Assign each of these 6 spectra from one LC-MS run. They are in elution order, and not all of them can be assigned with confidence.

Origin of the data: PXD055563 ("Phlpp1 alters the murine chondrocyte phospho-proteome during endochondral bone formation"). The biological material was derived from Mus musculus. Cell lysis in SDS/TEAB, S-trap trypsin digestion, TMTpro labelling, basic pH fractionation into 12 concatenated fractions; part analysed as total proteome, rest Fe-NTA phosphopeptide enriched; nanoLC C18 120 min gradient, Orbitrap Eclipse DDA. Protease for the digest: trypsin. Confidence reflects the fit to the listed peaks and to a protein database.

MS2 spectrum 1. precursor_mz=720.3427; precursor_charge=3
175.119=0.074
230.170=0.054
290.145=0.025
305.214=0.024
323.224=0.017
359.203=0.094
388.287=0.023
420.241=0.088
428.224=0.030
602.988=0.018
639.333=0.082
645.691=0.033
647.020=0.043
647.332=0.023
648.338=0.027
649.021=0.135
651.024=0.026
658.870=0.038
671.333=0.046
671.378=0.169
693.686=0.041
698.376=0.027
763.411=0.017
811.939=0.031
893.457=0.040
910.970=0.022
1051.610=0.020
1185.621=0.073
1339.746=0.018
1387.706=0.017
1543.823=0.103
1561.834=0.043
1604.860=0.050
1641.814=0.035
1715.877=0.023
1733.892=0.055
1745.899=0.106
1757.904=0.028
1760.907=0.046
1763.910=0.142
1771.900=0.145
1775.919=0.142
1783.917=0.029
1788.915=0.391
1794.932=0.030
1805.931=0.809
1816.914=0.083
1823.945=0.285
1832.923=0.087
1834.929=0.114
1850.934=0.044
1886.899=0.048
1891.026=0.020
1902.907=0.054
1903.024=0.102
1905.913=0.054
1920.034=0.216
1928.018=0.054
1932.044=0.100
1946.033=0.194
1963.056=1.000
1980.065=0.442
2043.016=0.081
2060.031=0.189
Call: (+304.21)-DAS(+79.97)SGK(+304.21)ENRS(+79.97)PSR (weak) or (+304.21)-DASS(+79.97)GK(+304.21)ENRS(+79.97)PSR (very weak)
Ion assignments, taking the likeliest candidate:
175.119 → y1
305.214 → whole tag
359.203 → y3
420.241 → b1
428.224 → y4-H3PO4
647.332 → b4-H3PO4
658.870 → y9-H3PO4^2
698.376 → y6-H3PO4
1641.814 → y12-H3PO4
1886.899 → b12-H3PO4

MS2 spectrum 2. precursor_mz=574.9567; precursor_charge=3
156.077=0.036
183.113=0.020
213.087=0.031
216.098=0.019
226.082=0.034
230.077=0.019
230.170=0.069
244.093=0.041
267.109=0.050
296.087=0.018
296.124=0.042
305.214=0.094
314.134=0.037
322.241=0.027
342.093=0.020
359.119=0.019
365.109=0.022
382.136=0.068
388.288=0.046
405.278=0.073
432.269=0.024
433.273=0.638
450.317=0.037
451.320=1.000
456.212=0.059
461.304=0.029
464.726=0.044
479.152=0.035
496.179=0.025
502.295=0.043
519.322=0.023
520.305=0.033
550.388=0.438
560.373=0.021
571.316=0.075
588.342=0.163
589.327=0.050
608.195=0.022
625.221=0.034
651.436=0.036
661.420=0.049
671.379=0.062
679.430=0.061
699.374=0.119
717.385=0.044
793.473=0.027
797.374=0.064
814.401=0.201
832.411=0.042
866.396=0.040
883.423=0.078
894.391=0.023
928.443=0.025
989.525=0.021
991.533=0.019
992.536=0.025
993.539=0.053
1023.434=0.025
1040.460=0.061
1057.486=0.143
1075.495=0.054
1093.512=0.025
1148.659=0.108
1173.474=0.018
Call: (+304.21)-QSS(+79.97)QDNEVK(+304.21) (strong)
Calculated monoisotopic mass: 1721.8482 Da
Precursor mass error: +0.0 ppm
Order taken from the database: S3-D5
Ion assignments:
216.098 → internal QD-CO
230.077 → internal DN
244.093 → internal QD
305.214 → whole tag
359.119 → internal DNE
405.278 → a1
433.273 → b1
451.320 → y1
502.295 → b2-H2O
520.305 → b2
550.388 → y2
589.327 → b3-H3PO4
661.420 → y3-H2O
679.430 → y3
717.385 → b4-H3PO4
793.473 → y4
832.411 → b5-H3PO4
1075.495 → b7-H3PO4
1173.474 → b7

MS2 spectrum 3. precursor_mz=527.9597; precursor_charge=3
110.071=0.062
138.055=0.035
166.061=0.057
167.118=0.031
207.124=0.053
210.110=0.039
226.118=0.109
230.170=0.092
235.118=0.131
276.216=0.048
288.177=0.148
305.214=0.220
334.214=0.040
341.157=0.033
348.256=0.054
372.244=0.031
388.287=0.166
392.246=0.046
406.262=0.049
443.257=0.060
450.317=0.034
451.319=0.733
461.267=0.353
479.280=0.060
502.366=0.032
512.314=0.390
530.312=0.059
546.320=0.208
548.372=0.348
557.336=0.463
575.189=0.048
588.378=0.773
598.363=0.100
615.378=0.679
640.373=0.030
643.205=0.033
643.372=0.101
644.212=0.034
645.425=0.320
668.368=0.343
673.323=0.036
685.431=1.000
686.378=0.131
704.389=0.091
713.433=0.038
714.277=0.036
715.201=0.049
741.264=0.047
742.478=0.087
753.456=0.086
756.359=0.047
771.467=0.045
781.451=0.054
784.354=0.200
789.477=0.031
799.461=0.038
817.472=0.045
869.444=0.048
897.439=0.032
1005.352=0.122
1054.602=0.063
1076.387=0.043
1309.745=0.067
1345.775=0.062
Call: (+304.21)-SS(+79.97)PQIPHK(+304.21) (very strong)
Calculated monoisotopic mass: 1580.8573 Da
Precursor mass error: -0.0 ppm
Order taken from the database: P3-Q4
Ion assignments:
110.071 → immonium H
207.124 → internal PH-CO
226.118 → internal PQ
235.118 → internal PH
305.214 → whole tag
392.246 → b1
451.319 → y1
461.267 → b2-H3PO4
512.314 → y6^2
588.378 → y2
685.431 → y3
686.378 → b4-H3PO4
756.359 → a4
784.354 → b4
799.461 → b5-H3PO4
869.444 → a5
897.439 → b5

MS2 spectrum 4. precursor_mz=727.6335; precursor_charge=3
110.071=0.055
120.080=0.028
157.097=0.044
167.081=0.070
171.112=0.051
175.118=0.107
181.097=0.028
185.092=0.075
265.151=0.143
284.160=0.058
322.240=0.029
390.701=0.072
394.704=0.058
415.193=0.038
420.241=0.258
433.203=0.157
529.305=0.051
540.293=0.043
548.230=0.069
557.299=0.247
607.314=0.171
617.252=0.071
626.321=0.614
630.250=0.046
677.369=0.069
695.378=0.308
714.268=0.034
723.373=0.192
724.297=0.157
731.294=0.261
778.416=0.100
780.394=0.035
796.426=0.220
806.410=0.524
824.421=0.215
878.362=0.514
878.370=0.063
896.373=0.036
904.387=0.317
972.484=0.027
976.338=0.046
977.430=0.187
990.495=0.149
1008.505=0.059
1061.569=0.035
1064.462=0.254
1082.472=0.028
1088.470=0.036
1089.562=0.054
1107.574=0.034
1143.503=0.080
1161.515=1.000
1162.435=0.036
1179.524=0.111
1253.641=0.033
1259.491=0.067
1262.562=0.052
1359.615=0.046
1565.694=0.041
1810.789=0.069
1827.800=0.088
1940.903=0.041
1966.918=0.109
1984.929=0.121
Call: (+304.21)-DHS(+79.97)PTPSVFNS(+79.97)DEER (very strong)
Calculated monoisotopic mass: 2179.8785 Da
Precursor mass error: +0.1 ppm
Order taken from the database: P4-T5, S7-V8, F9-S11
Ion assignments:
110.071 → immonium H
120.080 → immonium F
157.097 → internal PS-CO
167.081 → internal PS-H2O
175.118 → y1
185.092 → internal PS
284.160 → internal PSV
415.193 → y3-H2O
420.241 → b1
433.203 → y3
529.305 → a2
548.230 → y4
557.299 → b2
617.252 → y5-H3PO4
626.321 → b3-H3PO4
630.250 → y10^2
723.373 → b4-H3PO4
724.297 → b3
731.294 → y6-H3PO4
824.421 → b5-H3PO4
878.362 → y7-H3PO4
904.387 → b5-H2O
976.338 → y7
977.430 → y8-H3PO4
1008.505 → b7-H3PO4
1064.462 → y9-H3PO4
1088.470 → b7-H2O
1107.574 → b8-H3PO4
1161.515 → y10-H3PO4
1162.435 → y9
1259.491 → y10
1262.562 → y11-H3PO4
1359.615 → y12-H3PO4

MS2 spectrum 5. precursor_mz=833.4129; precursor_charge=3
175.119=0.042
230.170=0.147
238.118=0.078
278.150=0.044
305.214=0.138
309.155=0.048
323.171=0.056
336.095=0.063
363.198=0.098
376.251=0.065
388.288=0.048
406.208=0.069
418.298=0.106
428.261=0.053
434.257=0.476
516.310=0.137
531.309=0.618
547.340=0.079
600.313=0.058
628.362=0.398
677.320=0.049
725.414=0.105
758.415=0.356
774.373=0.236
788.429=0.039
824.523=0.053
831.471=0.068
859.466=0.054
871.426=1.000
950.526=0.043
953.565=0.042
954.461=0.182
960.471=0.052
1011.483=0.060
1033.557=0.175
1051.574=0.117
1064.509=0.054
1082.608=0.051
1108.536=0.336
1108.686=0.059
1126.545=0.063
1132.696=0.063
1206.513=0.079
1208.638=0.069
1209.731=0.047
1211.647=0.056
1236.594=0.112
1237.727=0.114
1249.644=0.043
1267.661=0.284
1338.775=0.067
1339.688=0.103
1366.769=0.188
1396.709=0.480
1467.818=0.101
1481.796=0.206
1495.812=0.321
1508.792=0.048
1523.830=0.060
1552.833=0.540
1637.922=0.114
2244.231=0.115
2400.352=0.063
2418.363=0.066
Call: (+304.21)-EPPPPQTLGAPGT(+79.97)PPQADSTR (very strong)
Calculated monoisotopic mass: 2497.2175 Da
Precursor mass error: -0.2 ppm
Order taken from the database: P5-Q6, L8-A10, P11-T13, Q16-D18, S19-T20
Ion assignments:
175.119 → y1
305.214 → whole tag
323.171 → internal PPQ
336.095 → internal PGT(+79.97)
363.198 → y3
434.257 → b1
531.309 → b2
628.362 → b3
677.320 → y6
725.414 → b4
774.373 → y7
871.426 → y8
950.526 → b6
954.461 → y9-H3PO4
1011.483 → y10-H3PO4
1033.557 → b7-H2O
1051.574 → b7
1108.536 → y11-H3PO4
1206.513 → y11
1236.594 → y13-H3PO4

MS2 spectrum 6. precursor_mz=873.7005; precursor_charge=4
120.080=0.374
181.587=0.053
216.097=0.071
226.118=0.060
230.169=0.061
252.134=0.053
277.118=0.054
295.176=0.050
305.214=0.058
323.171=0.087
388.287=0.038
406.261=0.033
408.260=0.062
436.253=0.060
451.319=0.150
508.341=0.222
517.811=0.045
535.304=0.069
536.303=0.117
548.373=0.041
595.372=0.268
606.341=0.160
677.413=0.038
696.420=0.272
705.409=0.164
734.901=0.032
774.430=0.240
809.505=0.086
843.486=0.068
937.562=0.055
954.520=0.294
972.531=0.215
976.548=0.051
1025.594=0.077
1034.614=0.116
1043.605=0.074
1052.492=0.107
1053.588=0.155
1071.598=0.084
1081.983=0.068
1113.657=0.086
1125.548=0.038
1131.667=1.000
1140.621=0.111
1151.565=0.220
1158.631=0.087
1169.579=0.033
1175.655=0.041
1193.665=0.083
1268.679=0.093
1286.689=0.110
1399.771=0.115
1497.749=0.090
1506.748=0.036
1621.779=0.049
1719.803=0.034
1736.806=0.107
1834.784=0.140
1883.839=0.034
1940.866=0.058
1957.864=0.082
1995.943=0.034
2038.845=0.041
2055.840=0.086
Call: (+304.21)-TEAVS(+79.97)PTVSQLSAVFENSEPPGALTSGK(+304.21) (very strong)
Calculated monoisotopic mass: 3490.7730 Da
Precursor mass error: -0.0 ppm
Order taken from the database: S5-V8, S9-L11, S12-E19, G22-A23
Ion assignments:
120.080 → immonium F
216.097 → internal SQ
226.118 → internal PGA
252.134 → internal PPG
277.118 → internal FE
305.214 → whole tag
323.171 → internal PPGA
406.261 → b1
436.253 → internal PPGAL
451.319 → y1
508.341 → y2
517.811 → y8^2
535.304 → b2
595.372 → y3
606.341 → b3
677.413 → a4
696.420 → y4
705.409 → b4
774.430 → b5-H3PO4
809.505 → y5
937.562 → y7
972.531 → b7-H3PO4
1034.614 → y8
1052.492 → b7-H2O
1071.598 → b8-H3PO4
1113.657 → y9-H2O
1131.667 → y9
1151.565 → b8-H2O
1158.631 → b9-H3PO4
1169.579 → b8
1286.689 → b10-H3PO4
1399.771 → b11-H3PO4
1497.749 → b11